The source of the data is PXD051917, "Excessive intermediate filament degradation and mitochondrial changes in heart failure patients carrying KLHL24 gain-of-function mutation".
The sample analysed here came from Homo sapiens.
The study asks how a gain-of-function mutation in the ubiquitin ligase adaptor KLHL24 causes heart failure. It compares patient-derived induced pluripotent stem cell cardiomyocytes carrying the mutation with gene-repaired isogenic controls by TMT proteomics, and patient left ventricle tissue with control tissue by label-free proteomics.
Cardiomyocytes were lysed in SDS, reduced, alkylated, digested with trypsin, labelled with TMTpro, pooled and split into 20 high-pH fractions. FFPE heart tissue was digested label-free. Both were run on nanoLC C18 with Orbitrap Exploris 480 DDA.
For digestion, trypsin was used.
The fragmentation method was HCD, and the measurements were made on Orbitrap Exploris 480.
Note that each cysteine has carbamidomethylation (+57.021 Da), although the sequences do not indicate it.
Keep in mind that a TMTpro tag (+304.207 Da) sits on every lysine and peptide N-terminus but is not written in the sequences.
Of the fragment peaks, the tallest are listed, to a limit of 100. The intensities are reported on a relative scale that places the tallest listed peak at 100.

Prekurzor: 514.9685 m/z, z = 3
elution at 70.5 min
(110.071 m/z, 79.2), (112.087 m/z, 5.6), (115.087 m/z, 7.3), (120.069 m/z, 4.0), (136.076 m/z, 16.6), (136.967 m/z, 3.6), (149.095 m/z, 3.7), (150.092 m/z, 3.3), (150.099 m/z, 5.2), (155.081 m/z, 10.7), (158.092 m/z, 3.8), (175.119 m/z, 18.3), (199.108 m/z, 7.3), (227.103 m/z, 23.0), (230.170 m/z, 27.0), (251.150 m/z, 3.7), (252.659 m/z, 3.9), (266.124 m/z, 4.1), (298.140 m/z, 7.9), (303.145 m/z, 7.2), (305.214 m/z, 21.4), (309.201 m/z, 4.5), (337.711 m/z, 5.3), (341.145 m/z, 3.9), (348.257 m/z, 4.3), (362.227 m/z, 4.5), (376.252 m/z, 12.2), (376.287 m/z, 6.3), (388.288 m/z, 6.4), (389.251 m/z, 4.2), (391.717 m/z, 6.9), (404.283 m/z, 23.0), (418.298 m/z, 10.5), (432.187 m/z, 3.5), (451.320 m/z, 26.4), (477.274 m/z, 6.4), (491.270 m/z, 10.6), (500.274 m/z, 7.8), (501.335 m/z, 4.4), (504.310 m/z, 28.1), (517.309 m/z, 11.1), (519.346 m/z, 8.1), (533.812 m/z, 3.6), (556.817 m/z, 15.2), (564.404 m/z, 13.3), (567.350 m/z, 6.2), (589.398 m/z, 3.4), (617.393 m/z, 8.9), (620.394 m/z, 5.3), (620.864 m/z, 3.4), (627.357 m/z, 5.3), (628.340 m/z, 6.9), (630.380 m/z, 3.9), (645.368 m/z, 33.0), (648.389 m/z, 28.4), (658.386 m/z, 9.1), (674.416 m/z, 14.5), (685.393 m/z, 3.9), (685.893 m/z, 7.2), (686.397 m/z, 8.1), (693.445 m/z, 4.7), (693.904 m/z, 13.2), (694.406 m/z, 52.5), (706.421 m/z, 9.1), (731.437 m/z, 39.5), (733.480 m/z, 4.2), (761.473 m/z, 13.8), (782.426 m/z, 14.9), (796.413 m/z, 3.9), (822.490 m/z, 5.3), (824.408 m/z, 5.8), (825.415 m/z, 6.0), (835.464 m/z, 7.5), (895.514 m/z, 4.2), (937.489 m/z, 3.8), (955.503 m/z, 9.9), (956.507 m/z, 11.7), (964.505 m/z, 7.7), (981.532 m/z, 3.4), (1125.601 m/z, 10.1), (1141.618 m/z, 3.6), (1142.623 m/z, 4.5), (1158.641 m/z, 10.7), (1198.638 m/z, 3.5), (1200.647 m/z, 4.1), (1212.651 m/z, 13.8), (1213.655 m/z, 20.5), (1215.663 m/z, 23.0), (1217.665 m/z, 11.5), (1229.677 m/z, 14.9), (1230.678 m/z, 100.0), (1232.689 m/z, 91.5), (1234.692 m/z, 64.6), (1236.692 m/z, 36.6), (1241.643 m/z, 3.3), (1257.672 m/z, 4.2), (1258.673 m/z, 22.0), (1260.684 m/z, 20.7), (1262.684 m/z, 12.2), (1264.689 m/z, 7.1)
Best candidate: LTELHQQTIR - 0.99
Chemical formula: C61[13C]7H116N18[15N]2O20
Monoisotopic mass: 1541.8850 Da
Error: -0.9 ppm
Intensity explained: 22%
Backbone bonds with an ion: 8 of 9
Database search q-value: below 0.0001
Protein match: Nesprin-1 (SYNE1, Q8NF91)
Residues: 5504-5513
Neutral mass: 1541.884 Da
Fragment assignments: 175.12 = y1; 389.25 = y3; 517.31 = y4; 645.37 = y5; 782.43 = y6; 391.72 = y6(2+); 895.51 = y7; 1125.60 = y9; 418.30 = b1; 519.35 = b2; 648.39 = b3; 761.47 = b4; 158.09 = y1-NH3; 627.36 = y5-H2O; 501.34 = b2-H2O; 630.38 = b3-H2O; 620.39 = a3; 733.48 = a4; 110.07 = immonium H; 112.09 = immonium R-NH3; 305.21 = tag ion